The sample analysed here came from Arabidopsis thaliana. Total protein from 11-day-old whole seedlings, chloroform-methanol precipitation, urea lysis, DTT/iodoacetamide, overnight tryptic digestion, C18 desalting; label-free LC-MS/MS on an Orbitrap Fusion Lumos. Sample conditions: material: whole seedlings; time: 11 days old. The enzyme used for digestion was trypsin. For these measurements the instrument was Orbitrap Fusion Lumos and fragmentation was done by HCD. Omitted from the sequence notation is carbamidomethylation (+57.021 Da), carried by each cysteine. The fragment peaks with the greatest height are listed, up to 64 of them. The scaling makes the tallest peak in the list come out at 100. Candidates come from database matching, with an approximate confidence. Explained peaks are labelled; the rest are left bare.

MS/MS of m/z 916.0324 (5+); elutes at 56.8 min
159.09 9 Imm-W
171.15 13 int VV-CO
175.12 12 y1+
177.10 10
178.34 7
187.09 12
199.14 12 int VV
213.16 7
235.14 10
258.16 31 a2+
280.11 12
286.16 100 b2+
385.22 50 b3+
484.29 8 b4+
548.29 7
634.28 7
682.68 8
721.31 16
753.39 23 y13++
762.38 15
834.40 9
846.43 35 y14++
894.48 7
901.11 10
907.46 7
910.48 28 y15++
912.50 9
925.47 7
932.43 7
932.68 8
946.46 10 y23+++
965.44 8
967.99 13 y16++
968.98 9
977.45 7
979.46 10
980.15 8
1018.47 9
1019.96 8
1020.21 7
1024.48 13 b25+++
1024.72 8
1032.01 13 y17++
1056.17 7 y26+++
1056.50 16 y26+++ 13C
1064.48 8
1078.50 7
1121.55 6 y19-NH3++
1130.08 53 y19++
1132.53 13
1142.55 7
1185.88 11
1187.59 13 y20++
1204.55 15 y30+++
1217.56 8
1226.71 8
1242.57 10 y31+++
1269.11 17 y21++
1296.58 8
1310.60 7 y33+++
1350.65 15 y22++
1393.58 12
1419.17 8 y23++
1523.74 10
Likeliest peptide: VWVVYGFNGCEVDDVHYYDPVQDKWTQVETFGVRPSER [0.90]
Modifications: only the fixed ones
Backbone bonds with an ion: 18 of 37
Precursor neutral mass: 4575.126 Da
Residues the ladder does not order: V1-W2, G6-F7, G9-V12, D13-V15, P20-V21, T26-E37